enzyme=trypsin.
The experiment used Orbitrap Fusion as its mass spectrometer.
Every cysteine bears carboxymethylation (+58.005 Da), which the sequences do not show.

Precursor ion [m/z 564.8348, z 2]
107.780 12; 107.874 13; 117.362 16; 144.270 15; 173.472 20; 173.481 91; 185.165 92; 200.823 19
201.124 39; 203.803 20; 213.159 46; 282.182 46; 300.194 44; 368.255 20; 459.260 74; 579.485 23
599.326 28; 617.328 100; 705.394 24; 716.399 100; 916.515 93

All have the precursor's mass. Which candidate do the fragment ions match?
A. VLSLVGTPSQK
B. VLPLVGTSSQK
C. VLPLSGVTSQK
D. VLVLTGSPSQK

Best fit: A
Matching the b and y ions to the spectrum gives 6 for A, 2 for B, 2 for C and 3 for D.

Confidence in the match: firm, 99%
Fragment assignments:
716.40	y7
617.33	y6
916.52	y9
185.17	a2
459.26	y4
213.16	b2
282.18	b3-18
300.19	b3
201.12	int LS